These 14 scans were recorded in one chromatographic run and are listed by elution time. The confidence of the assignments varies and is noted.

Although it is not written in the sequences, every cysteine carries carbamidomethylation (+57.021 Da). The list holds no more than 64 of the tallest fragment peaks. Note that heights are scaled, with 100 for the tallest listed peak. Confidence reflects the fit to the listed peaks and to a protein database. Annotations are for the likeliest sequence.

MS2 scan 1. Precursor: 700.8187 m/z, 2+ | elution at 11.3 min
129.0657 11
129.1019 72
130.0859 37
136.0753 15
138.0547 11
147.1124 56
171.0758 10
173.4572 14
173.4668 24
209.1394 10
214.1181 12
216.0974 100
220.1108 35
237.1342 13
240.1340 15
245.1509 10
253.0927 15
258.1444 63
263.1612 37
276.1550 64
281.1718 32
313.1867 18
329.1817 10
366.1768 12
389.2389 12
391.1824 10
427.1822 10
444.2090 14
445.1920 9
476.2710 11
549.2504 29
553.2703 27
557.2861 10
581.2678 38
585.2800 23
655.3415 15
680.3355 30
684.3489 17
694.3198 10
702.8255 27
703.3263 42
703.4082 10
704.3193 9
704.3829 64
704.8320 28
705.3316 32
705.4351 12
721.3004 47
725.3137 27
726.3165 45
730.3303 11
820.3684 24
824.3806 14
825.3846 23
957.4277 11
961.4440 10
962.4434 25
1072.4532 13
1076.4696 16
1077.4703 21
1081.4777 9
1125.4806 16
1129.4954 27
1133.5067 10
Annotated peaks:
147.1124  y1
276.1550  y2
391.1824  y3
549.2504  y5
721.3004  y7
820.3684  y8
957.4277  y9
1072.4532  y10
216.0974  b2
329.1817  b3
444.2090  b4
581.2678  b5
680.3355  b6
1125.4806  b11
129.1019  y1-H2O
130.0859  y1-NH3
258.1444  y2-H2O
427.1822  b4-NH3
553.2703  a5
366.1768  internal LDH
Shortlist: {"TNLDHVGDGTDEK": "99%"}
Theoretical neutral mass: 1399.6216 Da
Bond coverage: 9 of 12
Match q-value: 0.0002
Order not shown by the fragments: T1-N2, G7-D8, G9-T10

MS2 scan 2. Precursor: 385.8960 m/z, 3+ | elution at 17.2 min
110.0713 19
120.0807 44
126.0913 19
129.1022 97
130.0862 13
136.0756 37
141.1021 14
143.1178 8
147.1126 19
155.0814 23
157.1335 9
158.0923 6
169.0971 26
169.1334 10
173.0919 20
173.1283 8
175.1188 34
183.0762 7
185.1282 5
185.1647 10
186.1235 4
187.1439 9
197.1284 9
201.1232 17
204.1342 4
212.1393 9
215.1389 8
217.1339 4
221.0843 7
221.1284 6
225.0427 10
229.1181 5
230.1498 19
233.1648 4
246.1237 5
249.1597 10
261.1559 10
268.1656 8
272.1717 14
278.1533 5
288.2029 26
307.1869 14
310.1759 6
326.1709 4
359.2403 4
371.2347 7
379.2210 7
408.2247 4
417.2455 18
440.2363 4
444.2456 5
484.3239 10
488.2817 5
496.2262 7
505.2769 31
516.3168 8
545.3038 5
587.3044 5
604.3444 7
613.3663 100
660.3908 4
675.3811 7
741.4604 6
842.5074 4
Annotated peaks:
175.1188  y1
288.2029  y2
417.2455  y3
516.3168  y4
613.3663  y5
307.1869  y5++
741.4604  y6
371.2347  y6++
842.5074  y7
158.0923  y1-NH3
183.0762  b2-H2O
173.0919  a2
326.1709  internal PVE
Shortlist: {"EAITKPVELR": "99%"}
Theoretical neutral mass: 1154.6659 Da
Bond coverage: 7 of 9
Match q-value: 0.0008
Order not shown by the fragments: E1-I3

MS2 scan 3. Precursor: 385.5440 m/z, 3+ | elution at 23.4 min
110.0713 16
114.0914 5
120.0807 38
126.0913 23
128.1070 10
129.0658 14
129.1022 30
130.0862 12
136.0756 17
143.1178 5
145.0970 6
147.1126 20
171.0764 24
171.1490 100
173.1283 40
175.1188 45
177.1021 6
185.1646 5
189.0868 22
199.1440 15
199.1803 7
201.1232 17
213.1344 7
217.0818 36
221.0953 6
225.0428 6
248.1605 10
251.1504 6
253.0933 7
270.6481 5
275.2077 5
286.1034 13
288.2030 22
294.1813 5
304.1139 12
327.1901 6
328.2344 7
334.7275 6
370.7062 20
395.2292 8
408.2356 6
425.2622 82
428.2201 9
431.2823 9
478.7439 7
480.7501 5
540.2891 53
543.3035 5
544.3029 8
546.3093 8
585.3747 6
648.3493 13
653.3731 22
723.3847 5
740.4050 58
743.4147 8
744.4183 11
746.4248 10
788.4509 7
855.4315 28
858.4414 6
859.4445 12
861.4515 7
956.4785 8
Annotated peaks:
175.1188  y1
288.2030  y2
425.2622  y3
213.1344  y3++
540.2891  y4
270.6481  y4++
653.3731  y5
327.1901  y5++
740.4050  y6
370.7062  y6++
855.4315  y7
428.2201  y7++
956.4785  y8
478.7439  y8++
199.1440  b2
408.2356  y3-NH3
723.3847  y6-NH3
171.1490  a2
173.1283  internal VT-CO
189.0868  internal TD-CO
201.1232  internal VT
217.0818  internal TD
251.1504  internal HL
253.0933  internal DH
286.1034  internal TDS-H2O
304.1139  internal TDS
110.0713  H immonium
Shortlist: {"VVTDSLDHLR": "99%"}
Theoretical neutral mass: 1153.6091 Da
Bond coverage: 8 of 9
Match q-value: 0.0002
Order not shown by the fragments: none

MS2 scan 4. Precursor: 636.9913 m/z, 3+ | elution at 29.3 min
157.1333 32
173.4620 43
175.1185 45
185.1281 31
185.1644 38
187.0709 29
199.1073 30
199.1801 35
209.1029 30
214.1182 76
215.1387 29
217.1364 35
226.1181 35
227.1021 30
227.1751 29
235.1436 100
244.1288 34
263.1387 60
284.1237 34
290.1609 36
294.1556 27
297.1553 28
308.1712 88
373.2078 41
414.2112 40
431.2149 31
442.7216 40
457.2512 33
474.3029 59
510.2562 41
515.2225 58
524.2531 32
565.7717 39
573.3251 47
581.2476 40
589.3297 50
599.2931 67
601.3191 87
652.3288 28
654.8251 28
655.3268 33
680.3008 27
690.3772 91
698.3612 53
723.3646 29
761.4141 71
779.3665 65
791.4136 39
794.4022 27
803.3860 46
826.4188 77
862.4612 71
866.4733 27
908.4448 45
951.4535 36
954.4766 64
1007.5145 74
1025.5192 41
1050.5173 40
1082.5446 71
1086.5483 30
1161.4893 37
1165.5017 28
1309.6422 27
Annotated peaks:
175.1185  y1
474.3029  y4
589.3297  y5
690.3772  y6
761.4141  y7
862.4612  y8
1025.5192  y9
1082.5446  y10
654.8251  y12++
308.1712  b3
601.3191  b6
414.2112  b8++
442.7216  b9++
524.2531  b10++
1007.5145  y9-H2O
290.1609  b3-H2O
565.7717  b11-H2O++
573.3251  a6
284.1237  internal PEG
294.1556  internal HVG
431.2149  internal HVGH
655.3268  y12++ isotope
Shortlist: {"GLHVGHPEGYTATDIVSR": "99%"}
Theoretical neutral mass: 1907.9490 Da
Bond coverage: 10 of 17
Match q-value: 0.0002
Order not shown by the fragments: G1-H3, V4-H6, P7-E8, I15-S17

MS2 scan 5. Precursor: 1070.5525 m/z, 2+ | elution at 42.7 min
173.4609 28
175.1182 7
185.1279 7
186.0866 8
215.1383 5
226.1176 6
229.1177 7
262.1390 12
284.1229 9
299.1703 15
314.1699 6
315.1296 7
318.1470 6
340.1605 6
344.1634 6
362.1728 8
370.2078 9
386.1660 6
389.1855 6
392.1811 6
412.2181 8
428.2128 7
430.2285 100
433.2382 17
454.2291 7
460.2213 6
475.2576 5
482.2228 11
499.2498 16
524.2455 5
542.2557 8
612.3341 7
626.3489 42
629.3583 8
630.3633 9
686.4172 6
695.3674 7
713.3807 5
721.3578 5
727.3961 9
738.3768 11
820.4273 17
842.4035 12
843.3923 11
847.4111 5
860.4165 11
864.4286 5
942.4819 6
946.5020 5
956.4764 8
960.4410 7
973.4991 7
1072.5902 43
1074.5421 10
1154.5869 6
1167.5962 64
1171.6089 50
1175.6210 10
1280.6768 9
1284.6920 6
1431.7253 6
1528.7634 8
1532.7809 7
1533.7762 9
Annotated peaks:
262.1390  y2
430.2285  y4
626.3489  y6
727.3961  y7
942.4819  y9
1167.5962  y11
1280.6768  y12
1528.7634  y14
185.1279  b2
299.1703  b3
370.2078  b4
499.2498  b5
612.3341  b6
713.3807  b7
860.4165  b8
973.4991  b9
412.2181  y4-H2O
482.2228  b5-NH3
695.3674  b7-H2O
842.4035  b8-H2O
843.3923  b8-NH3
956.4764  b9-NH3
186.0866  internal AN
215.1383  internal LT
226.1176  internal PQ
284.1229  internal PAD
314.1699  internal AEL
315.1296  internal NAE
340.1605  internal PQN
344.1634  internal LTM(+15.99)-H2O
362.1728  internal LTM(+15.99)
386.1660  internal ANAE
428.2128  internal NAEL
475.2576  internal LTM(+15.99)I
542.2557  internal PQNTT
Shortlist: {"LANAELTM(+15.99)IPQNTTPVPADK": "99%"}
Theoretical neutral mass: 2139.0882 Da
Bond coverage: 13 of 19
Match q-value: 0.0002
Order not shown by the fragments: L1-A2, P10-Q11, N12-T13, P15-V16, P17-A18, D19-K20

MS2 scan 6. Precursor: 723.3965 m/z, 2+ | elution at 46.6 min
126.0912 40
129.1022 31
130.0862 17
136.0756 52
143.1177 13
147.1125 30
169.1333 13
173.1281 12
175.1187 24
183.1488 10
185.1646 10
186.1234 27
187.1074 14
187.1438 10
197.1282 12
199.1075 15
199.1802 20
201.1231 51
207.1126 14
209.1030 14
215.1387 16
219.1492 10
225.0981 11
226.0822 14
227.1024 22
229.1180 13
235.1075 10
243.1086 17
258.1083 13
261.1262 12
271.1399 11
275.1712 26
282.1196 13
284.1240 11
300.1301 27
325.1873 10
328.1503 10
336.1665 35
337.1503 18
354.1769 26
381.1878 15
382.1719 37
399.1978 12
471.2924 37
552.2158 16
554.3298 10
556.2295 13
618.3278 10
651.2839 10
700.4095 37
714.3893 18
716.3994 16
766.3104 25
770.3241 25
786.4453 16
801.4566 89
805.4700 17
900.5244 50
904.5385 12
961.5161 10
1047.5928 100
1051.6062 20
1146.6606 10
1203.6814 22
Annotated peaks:
175.1187  y1
700.4095  y7
801.4566  y8
900.5244  y9
1047.5928  y10
1146.6606  y11
1203.6814  y12
243.1086  b2
300.1301  b3
399.1978  b4
225.0981  b2-H2O
226.0822  b2-NH3
282.1196  b3-H2O
381.1878  b4-H2O
382.1719  b4-NH3
714.3893  precursor-H2O++
271.1399  internal NGV
Shortlist: {"QNGVFVTGGAINLR": "99%"}
Theoretical neutral mass: 1444.7787 Da
Bond coverage: 7 of 13
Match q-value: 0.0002
Order not shown by the fragments: Q1-N2, G8-L13

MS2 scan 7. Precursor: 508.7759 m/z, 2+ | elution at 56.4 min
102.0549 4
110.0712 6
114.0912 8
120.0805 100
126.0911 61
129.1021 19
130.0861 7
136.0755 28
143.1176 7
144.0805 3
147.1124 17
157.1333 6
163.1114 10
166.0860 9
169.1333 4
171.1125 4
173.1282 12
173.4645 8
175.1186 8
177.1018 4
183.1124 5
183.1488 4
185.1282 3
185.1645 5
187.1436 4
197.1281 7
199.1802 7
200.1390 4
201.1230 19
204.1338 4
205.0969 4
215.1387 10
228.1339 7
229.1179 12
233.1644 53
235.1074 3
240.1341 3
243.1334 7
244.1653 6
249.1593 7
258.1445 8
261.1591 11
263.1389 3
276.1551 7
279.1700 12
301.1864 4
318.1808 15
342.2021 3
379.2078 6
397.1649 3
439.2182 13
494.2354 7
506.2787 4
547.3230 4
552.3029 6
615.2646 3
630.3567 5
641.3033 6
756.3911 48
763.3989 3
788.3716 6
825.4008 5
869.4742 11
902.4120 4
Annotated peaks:
147.1124  y1
276.1551  y2
439.2182  y3
552.3029  y4
756.3911  y6
869.4742  y7
261.1591  b2
318.1808  b3
129.1021  y1-H2O
130.0861  y1-NH3
258.1445  y2-H2O
233.1644  a2
143.1176  internal LG-CO
171.1125  internal LG
177.1018  internal GF-CO
205.0969  internal GF
102.0549  E immonium
120.0805  F immonium
136.0755  Y immonium
Shortlist: {"FLGFLYEK": "99%"}
Theoretical neutral mass: 1015.5379 Da
Bond coverage: 7 of 7
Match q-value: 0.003
Order not shown by the fragments: none

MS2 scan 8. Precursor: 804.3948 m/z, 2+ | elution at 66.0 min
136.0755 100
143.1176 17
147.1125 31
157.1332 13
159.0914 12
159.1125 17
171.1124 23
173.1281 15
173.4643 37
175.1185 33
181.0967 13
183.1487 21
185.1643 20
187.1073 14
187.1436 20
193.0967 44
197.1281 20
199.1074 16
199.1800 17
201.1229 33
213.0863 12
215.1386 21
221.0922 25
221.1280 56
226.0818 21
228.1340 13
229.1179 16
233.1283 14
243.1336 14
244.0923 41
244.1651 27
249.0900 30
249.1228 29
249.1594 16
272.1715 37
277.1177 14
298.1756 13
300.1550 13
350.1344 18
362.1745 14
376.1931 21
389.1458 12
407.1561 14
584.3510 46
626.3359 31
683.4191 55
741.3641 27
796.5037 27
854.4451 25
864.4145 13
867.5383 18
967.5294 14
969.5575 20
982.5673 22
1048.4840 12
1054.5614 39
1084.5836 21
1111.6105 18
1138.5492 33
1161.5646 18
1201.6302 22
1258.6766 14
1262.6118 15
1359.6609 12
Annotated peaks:
175.1185  y1
376.1931  y4
626.3359  y6
741.3641  y7
854.4451  y8
967.5294  y9
1054.5614  y10
1201.6302  y11
244.0923  b2
407.1561  b3
226.0818  b2-H2O
389.1458  b3-H2O
136.0755  Y immonium
Shortlist: {"ENYFSLLDHLGSGR": "99%"}
Theoretical neutral mass: 1606.7740 Da
Bond coverage: 9 of 13
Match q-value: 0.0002
Order not shown by the fragments: E1-N2, H9-L10, G11-G13
Likely also present: GYEFEDAIVGGVVPR, 2+, precursor 804.41. Ions: b2 221.0922, y2 272.1715, b3 350.1344, y6 584.3510, y7 683.4191, y8 796.5037, y9 867.5383, y10 982.5673, y11 1111.6105, y12 1258.6766

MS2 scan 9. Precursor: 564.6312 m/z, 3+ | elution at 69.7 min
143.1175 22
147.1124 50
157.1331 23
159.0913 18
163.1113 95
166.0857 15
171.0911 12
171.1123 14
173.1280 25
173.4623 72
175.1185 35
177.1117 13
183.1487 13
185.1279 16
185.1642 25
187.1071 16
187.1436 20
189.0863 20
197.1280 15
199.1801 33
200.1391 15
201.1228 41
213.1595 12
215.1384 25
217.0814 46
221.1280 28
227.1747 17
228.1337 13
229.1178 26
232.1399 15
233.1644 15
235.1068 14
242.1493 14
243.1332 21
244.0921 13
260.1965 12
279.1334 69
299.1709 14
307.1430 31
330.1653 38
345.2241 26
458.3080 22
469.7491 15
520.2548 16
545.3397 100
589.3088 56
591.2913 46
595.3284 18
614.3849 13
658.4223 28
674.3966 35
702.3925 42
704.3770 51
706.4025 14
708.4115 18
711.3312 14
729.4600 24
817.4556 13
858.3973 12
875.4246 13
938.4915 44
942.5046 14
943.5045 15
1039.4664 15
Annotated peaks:
147.1124  y1
307.1430  y2
520.2548  y4
591.2913  y5
704.3770  y6
817.4556  y7
875.4246  b8
858.3973  b8-NH3
Shortlist: {"AGNYQIDLLLANVCK": "90%"}
Theoretical neutral mass: 1690.8712 Da
Bond coverage: 6 of 14
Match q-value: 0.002
Order not shown by the fragments: A1-L8, N12-V13

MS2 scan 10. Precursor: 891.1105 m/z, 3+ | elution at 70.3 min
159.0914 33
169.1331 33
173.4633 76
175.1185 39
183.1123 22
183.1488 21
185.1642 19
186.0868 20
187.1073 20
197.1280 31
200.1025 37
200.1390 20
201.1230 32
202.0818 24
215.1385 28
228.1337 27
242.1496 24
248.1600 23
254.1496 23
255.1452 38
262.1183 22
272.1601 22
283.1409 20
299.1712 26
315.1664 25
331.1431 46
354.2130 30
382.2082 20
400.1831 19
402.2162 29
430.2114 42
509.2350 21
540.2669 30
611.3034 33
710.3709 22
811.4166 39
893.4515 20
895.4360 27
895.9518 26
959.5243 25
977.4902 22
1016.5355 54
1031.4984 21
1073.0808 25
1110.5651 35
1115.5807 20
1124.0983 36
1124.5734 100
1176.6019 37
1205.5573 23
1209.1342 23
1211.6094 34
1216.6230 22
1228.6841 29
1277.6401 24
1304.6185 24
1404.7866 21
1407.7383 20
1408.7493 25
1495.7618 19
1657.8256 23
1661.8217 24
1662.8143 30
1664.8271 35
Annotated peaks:
248.1600  y2
540.2669  y4
611.3034  y5
710.3709  y6
811.4166  y7
1110.5651  y10
1211.6094  y11
1407.7383  y13
1657.8256  y15
200.1025  b3
331.1431  b4
430.2114  b5
402.2162  a5
254.1496  internal GTI-H2O
272.1601  internal GTI
1408.7493  y13 isotope
Shortlist: {"GAAMVPSEGTIYSPVTGEITVAYETK": "90%"}
Theoretical neutral mass: 2670.3098 Da
Bond coverage: 12 of 25
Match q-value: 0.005
Order not shown by the fragments: G1-A3, P6-I11, Y12-S13, P14-V15, G17-I19, Y23-E24, T25-K26

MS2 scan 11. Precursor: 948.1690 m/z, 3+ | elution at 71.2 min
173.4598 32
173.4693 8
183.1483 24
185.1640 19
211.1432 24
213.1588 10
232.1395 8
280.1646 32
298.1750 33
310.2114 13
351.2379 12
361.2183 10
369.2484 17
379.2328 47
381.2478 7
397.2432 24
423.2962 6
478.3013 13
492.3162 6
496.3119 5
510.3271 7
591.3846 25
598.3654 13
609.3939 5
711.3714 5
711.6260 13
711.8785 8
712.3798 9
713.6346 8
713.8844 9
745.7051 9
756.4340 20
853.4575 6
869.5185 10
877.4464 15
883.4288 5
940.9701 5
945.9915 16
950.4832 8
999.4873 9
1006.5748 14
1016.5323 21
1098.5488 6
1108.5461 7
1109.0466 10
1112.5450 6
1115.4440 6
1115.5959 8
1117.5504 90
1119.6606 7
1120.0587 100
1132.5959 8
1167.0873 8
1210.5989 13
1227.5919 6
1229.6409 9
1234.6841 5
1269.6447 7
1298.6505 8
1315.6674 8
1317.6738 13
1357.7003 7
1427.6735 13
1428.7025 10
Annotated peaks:
232.1395  y2
598.3654  y6
756.4340  y8
869.5185  y9
1006.5748  y10
1119.6606  y11
1234.6841  y12
945.9915  y18++
1117.5504  y21++
1167.0873  y22++
1210.5989  y23++
1315.6674  y25++
877.4464  y25+++
213.1588  b2
310.2114  b3
423.2962  b4
510.3271  b5
609.3939  b6
1108.5461  y21-H2O++
1109.0466  y21-NH3++
492.3162  b5-H2O
591.3846  b6-H2O
185.1640  a2
280.1646  internal PLS-H2O
298.1750  internal PLS
397.2432  internal PLSV
Shortlist: {"VLPLSVPMDGEYGLHDIHIGTPAVVGR": "50%", "VLPLSVPMDGEYGLHDLHIGTPAVVGR": "50%"}
These differ only by I and L, which have the same mass.
Likely also present: GNPTVEAEVYTELGGFGR, 2+, precursor 948.46. Ions: y9 999.4873, y10 1098.5488, y11 1227.5919, y13 1427.6735

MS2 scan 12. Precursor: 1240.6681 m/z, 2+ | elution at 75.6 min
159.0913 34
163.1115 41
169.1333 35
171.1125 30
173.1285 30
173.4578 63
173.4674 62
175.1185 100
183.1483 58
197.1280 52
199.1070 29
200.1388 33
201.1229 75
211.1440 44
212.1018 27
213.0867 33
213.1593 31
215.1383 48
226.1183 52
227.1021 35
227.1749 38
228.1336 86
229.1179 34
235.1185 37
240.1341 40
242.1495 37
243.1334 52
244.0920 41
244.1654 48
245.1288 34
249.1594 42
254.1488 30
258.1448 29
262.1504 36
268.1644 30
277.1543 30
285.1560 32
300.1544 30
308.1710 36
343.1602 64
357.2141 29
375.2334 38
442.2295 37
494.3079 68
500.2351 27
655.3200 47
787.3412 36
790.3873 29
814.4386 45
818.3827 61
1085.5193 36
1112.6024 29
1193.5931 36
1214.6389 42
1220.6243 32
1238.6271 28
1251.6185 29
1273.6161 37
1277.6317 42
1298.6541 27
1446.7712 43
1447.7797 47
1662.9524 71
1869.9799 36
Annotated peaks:
175.1185  y1
262.1504  y2
375.2334  y3
814.4386  y7
1112.6024  y10
1662.9524  y16
171.1125  b2
308.1710  b3
655.3200  b6
818.3827  b7
790.3873  a7
Shortlist: {"LGHFEAYGPILLGLNAPINDLSR": "90%"}
Theoretical neutral mass: 2479.3223 Da
Bond coverage: 9 of 22
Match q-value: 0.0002
Order not shown by the fragments: L1-G2, F4-A6, G8-G13, L14-A16, P17-D20

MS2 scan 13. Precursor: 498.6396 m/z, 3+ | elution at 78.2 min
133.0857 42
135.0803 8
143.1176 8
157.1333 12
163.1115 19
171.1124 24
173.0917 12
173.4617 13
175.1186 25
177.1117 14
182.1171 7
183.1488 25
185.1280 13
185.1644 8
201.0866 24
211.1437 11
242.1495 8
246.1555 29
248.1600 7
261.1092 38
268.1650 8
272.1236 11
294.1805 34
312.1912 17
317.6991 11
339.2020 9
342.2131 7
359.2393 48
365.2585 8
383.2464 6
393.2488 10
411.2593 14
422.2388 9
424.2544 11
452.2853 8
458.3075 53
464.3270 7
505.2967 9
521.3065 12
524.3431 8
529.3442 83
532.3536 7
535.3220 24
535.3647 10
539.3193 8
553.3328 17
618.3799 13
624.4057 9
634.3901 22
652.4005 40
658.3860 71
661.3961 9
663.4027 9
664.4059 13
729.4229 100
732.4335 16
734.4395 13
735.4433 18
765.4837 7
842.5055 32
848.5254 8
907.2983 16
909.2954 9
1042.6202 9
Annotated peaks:
175.1186  y1
246.1555  y2
359.2393  y3
458.3075  y4
529.3442  y5
658.3860  y6
729.4229  y7
842.5055  y8
1042.6202  y10
171.1124  b2
242.1495  b3
339.2020  b4
452.2853  b5
553.3328  b6
652.4005  b7
765.4837  b8
342.2131  y3-NH3
535.3220  b6-H2O
634.3901  b7-H2O
143.1176  a2
624.4057  a7
157.1333  internal IA-CO
173.0917  internal AE-CO
183.1488  internal PI-CO
185.1280  internal IA
201.0866  internal AE
211.1437  internal PI
272.1236  internal AEA
294.1805  internal PIT-H2O
312.1912  internal PIT
411.2593  internal PITV
524.3431  internal PITVI
Shortlist: {"LGAPITVIAEAVLAR": "99%"}
Theoretical neutral mass: 1492.8977 Da
Bond coverage: 13 of 14
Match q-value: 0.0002
Order not shown by the fragments: L1-G2

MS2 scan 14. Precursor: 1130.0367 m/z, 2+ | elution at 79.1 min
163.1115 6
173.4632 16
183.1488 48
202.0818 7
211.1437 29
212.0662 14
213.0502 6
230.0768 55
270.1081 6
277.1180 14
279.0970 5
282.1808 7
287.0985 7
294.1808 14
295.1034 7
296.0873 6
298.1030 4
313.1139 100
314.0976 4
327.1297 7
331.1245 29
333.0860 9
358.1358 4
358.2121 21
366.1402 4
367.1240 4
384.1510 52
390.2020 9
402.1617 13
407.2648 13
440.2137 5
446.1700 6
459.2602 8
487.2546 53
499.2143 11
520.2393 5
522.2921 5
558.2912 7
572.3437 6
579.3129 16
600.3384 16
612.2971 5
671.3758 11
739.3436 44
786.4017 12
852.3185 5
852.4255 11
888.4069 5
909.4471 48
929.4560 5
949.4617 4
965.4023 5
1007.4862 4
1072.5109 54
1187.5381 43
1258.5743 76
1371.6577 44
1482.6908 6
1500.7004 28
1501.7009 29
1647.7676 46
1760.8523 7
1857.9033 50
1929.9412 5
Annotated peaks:
294.1808  y2
407.2648  y3
522.2921  y4
579.3129  y5
739.3436  y6
852.4255  y7
909.4471  y8
1258.5743  y11
1371.6577  y12
1500.7004  y13
1647.7676  y14
1760.8523  y15
1857.9033  y16
929.4560  y16++
230.0768  b2
331.1245  b3
402.1617  b4
499.2143  b5
612.2971  b6
888.4069  b8
1482.6908  y13-H2O
212.0662  b2-H2O
213.0502  b2-NH3
313.1139  b3-H2O
314.0976  b3-NH3
384.1510  b4-H2O
202.0818  a2
183.1488  internal PI-CO
211.1437  internal PI
277.1180  internal FE
279.0970  internal DY
282.1808  internal API
333.0860  internal CGD
358.2121  internal PIF
390.2020  internal IFE
446.1700  internal ICGD
487.2546  internal PIFE
600.3384  internal PIFEI
671.3758  internal PIFEIA
1501.7009  y13 isotope
Shortlist: {"NDTAPIFEIADYGICGDLFK": "99%"}
Theoretical neutral mass: 2258.0565 Da
Bond coverage: 15 of 19
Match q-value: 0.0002
Order not shown by the fragments: N1-D2, A10-Y12, F19-K20

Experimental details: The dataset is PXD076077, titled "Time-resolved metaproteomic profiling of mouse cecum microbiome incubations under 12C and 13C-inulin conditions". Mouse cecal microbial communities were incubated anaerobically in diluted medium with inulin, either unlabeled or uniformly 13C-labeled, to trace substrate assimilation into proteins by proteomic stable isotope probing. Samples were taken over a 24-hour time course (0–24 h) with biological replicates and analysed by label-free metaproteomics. The peptides come from proteins digested with trypsin. Spectra were recorded on Orbitrap Fusion using HCD fragmentation.